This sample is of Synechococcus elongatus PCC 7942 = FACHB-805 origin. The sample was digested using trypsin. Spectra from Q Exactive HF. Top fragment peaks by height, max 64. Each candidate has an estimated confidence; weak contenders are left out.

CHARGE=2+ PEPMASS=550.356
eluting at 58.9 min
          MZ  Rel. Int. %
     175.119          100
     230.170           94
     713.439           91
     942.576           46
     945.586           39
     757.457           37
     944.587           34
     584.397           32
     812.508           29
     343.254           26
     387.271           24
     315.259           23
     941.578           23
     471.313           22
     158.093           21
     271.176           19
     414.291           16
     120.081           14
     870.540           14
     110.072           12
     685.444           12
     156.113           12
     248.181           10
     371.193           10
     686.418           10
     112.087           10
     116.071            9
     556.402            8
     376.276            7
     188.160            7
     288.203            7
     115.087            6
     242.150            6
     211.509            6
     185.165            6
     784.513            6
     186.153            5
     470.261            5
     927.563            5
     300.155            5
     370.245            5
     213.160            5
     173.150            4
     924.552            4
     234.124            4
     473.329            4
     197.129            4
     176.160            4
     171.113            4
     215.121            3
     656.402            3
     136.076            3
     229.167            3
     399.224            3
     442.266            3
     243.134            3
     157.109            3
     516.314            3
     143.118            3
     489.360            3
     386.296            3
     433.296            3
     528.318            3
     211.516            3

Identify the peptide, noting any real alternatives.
{"[TMT6plex]-IAGLEVLR": 0.99}

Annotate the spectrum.
m/z 112.087: Imm-R-NH3
m/z 143.118: int GL-CO
m/z 157.109: y(1)-H2O
m/z 158.093: y(1)-NH3
m/z 171.113: int GL
m/z 175.119: y(1)
m/z 185.165: int VL-CO
m/z 213.160: int VL
m/z 230.170: whole tag
m/z 242.150: int AGL
m/z 243.134: int LE
m/z 271.176: y(2)-NH3
m/z 288.203: y(2)
m/z 300.155: int GLE
m/z 315.259: a(1)
m/z 343.254: b(1)
m/z 370.245: y(3)-NH3
m/z 371.193: int AGLE
m/z 386.296: a(2)
m/z 387.271: y(3)
m/z 399.224: int GLEV
m/z 414.291: b(2)
m/z 471.313: b(3)
m/z 516.314: y(4)
m/z 556.402: a(4)
m/z 584.397: b(4)
m/z 685.444: a(5)
m/z 686.418: y(6)
m/z 713.439: b(5)
m/z 757.457: y(7)
m/z 784.513: a(6)
m/z 812.508: b(6)